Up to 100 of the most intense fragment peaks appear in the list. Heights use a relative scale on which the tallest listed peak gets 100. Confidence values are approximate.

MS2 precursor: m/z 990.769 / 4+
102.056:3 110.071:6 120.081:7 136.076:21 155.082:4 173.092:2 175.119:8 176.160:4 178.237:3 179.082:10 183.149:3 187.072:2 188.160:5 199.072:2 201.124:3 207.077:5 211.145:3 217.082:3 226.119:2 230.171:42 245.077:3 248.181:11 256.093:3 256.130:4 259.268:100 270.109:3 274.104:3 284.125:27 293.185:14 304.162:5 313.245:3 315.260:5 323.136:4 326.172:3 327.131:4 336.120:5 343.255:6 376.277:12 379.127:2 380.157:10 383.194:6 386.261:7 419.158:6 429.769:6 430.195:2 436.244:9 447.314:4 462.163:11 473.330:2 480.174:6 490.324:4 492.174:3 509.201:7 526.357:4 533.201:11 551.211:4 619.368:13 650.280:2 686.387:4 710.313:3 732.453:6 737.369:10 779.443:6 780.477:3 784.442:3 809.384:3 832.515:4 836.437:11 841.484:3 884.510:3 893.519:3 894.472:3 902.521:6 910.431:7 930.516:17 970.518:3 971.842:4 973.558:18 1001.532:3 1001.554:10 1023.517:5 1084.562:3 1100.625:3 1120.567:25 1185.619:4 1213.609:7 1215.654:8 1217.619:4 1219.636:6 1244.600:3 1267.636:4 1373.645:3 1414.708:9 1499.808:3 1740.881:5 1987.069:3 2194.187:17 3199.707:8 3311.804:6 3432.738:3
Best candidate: (+229.16)-YGDTAVLSTATASK(+42.01)EPK(+229.16)PLDFFPLTVNYEER
ID confidence: 0.30
Also possible: none found
Annotated peaks:
imm E	102.056
imm F	120.081
imm Y	136.076
y1	175.119
cleaved tag	230.171
y2	304.162
y5	710.313
b5	737.369
y6	809.384
b6	836.437
y7	910.431
y8	1023.517
y9	1120.567
b29³⁺	1219.636
y10	1267.636
y11	1414.708
y16	2194.187

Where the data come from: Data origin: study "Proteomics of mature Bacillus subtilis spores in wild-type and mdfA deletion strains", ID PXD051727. This one is from Bacillus subtilis PY79. Sample details: strain: PY79; material: mature spores; extract: high pH reversed-phase peptide fraction; fraction: 4. Protease used: trypsin. The measurements were made on Orbitrap Fusion.